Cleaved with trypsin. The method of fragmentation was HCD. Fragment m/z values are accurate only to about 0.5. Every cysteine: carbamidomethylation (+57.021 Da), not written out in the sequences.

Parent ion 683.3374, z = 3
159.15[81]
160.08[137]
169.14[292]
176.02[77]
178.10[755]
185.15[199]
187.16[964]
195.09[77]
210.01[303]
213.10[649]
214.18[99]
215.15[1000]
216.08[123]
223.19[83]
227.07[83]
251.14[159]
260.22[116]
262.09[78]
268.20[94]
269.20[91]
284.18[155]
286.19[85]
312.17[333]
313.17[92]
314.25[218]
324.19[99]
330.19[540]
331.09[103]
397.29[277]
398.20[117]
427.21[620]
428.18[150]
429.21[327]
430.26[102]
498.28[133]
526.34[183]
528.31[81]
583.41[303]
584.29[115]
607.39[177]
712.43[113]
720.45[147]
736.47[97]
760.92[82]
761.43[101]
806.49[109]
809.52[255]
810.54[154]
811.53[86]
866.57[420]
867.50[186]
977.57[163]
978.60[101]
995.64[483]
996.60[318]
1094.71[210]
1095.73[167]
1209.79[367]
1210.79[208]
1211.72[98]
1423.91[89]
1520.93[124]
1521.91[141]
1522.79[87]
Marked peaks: 215.15 = b2; 187.16 = a2; 995.64 = y8; 866.57 = y7; 1209.79 = y10; 429.21 = b4; 996.60 = y8 isotope; 583.41 = y4; 397.29 = y3; 809.52 = y6; 314.25 = b3; 1094.71 = y9; 1210.79 = y10 isotope; 867.50 = y7 isotope; 607.39 = b6-H2O; 1095.73 = y9 isotope; 977.57 = y8-H2O; 1521.91 = y13 isotope; 498.28 = y8++; 1520.93 = y13; 260.22 = y2; 584.29 = y4 isotope; 430.26 = b4 isotope; 978.60 = y8-H2O isotope; 1423.91 = y12; 286.19 = a3; 760.92 = y13++; 528.31 = b5; 159.15 = imm. W
Sequence: VDVDVPDVDVEGPEWHLK
Estimated confidence: very high, 99%
PTMs: none | Intensity explained: 52% | Backbone bonds with an ion: 13 of 17 | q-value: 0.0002 | Precursor neutral mass: 2046.990 Da | Residues the ladder does not order: V1-D2, D7-V8, P13-E14, L17-K18